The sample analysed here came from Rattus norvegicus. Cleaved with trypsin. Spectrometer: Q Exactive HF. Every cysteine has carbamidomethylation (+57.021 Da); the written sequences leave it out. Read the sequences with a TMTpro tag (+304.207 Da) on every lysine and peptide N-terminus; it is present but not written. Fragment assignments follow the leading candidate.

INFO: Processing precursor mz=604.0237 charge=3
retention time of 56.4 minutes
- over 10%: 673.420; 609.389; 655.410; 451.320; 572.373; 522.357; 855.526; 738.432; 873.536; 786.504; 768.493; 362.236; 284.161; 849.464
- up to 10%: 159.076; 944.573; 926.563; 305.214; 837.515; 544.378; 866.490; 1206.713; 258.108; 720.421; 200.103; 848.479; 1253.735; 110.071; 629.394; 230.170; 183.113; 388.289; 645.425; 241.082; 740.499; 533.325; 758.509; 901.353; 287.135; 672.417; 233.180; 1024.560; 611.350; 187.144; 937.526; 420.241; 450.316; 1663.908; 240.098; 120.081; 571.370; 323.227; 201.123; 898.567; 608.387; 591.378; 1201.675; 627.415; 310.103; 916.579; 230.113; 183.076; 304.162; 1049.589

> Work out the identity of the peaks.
{"451.320": "y1 +K", "522.357": "y2 +A", "609.389": "y3 +S", "738.432": "y4 +E", "866.490": "y5 +Q", "937.526": "y6 +A", "1024.560": "y7 +S", "362.236": "b1 +G", "572.373": "b3 +PL", "673.420": "b4 +T", "786.504": "b5 +I", "873.536": "b6 +S", "944.573": "b7 +A", "1201.675": "b9 +QE", "591.378": "y3-H2O", "720.421": "y4-H2O", "848.479": "y5-H2O", "849.464": "y5-NH3", "655.410": "b4-H2O", "768.493": "b5-H2O", "855.526": "b6-H2O", "926.563": "b7-H2O", "544.378": "a3", "645.425": "a4", "758.509": "a5", "916.579": "a7", "159.076": "SA internal", "183.113": "IS-H2O internal", "200.103": "AQ internal", "201.123": "IS internal", "230.113": "QE-CO internal", "240.098": "QE-H2O internal", "258.108": "QE internal", "287.135": "SAQ internal", "305.214": "whole tag"}

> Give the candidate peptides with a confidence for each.
1) GPLTISAQESAK	confident, 99%

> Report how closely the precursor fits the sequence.
The deviation from the calculated m/z of 604.0237 is 0.0 ppm.

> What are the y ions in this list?
y1, y2, y3, y4, y5, y6 and y7.

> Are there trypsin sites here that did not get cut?
Missed cleavages: none.